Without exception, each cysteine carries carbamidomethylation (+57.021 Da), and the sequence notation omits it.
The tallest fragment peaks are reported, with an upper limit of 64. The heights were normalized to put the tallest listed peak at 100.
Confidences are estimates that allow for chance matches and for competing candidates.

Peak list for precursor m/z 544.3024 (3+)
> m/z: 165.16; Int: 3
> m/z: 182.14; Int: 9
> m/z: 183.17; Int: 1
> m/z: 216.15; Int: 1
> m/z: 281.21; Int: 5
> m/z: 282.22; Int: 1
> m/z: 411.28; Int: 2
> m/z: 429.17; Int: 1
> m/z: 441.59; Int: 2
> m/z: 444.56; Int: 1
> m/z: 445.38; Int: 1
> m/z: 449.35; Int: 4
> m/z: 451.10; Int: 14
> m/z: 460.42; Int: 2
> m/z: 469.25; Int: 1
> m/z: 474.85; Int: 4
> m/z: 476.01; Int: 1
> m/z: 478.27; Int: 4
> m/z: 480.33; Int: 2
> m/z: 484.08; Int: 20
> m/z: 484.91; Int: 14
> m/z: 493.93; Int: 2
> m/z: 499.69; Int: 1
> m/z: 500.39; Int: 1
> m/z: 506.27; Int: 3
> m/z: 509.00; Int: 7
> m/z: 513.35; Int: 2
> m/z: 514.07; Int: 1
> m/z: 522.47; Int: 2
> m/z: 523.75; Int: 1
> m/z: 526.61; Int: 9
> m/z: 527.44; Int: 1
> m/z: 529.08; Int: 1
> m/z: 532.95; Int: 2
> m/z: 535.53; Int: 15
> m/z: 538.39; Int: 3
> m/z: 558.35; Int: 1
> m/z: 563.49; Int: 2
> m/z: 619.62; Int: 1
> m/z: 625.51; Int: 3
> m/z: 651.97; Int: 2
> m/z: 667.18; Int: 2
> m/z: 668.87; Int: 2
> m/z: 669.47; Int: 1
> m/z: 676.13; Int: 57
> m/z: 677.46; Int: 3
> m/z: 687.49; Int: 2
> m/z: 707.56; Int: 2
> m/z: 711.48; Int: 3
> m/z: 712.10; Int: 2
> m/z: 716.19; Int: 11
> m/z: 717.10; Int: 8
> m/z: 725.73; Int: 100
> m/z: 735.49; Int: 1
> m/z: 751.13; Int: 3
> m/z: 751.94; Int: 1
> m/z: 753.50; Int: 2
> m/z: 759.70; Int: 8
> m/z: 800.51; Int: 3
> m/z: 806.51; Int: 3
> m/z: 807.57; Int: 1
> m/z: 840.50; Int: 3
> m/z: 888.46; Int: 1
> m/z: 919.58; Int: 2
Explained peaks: y1 at 182.14, y2 at 281.21, b12 3+ at 451.10, b13 3+ at 484.08, y4 at 506.27, y8 2+ at 509.00, b10 2+ at 563.49, y11 2+ at 651.97, b12 2+ at 676.13, y12 2+ at 716.19, b13 2+ at 725.73, y13 2+ at 759.70, b8 at 840.50
Likeliest peptide: ISKTKGQPREPQVY
Probability correct: 99%
Other possibilities: none
Chemical formula: C72H119N21O22 | Monoisotopic mass: 1629.8839 Da | Peptide ends: one end was not made by the enzyme

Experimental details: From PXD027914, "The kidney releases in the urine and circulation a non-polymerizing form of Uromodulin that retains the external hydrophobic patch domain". Organism of origin: Homo sapiens. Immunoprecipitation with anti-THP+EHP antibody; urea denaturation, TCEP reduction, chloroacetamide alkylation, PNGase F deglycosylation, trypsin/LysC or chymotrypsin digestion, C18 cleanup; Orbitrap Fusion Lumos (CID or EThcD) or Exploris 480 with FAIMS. Conditions of this sample: method: Orbitrap Fusion Lumos, chymotrypsin digest, CID. Digestion was done with chymotrypsin. MS2 fragmentation method: CID. Fragment masses are of low resolution, good to about 0.5 m/z.